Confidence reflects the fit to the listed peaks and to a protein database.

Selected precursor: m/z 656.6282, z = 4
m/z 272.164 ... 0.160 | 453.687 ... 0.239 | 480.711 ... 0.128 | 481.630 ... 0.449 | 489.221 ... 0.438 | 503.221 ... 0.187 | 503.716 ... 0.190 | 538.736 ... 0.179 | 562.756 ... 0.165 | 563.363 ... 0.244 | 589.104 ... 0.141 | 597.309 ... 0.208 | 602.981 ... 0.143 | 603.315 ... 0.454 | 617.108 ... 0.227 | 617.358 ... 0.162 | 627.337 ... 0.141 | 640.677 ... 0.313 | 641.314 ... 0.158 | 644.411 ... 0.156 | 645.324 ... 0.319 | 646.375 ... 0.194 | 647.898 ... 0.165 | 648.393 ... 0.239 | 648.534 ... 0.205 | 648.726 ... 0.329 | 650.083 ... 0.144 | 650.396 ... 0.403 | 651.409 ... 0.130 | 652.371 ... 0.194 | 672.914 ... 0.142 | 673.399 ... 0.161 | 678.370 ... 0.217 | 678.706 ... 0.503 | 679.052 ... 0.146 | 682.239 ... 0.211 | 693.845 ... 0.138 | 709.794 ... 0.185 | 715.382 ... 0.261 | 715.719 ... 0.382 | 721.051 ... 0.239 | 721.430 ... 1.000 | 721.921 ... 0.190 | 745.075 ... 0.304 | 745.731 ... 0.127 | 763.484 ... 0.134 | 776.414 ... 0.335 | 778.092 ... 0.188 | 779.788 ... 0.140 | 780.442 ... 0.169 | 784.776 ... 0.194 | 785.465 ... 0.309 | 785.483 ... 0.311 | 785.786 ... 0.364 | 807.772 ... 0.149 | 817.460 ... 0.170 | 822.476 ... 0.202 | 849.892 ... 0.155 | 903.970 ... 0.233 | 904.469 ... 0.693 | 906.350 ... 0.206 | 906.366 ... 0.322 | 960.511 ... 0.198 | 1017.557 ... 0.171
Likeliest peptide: SALMQKFTFKPPINEKLSLKFR
Match confidence: good
Monoisotopic mass: 2622.4720 Da; Mass error: +4.5 ppm; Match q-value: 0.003; Source protein: Cytochrome P450 2J5 (Cyp2j5, O54749); Protein's organism: Mus musculus; Stretches of unproven order: S1-A2, M4-F9, P12-K16, L19-R22
Matched peaks: 563.363 y4, 650.396 y5, 763.484 y6, 672.914 y11++, 721.430 y12++, 785.483 y13++, 784.776 y19+++, 822.476 y20+++, 617.108 y20++++, 272.164 b3, 652.371 precursor-NH3++++, 617.358 y20++++ isotope

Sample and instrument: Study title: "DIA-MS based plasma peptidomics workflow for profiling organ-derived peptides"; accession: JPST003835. The sample was prepared from Mus musculus. Sample details: material: liver; extract: endogenous peptide extract. Sample preparation did not include digestion with a protease. Source instrument: timsTOF HT.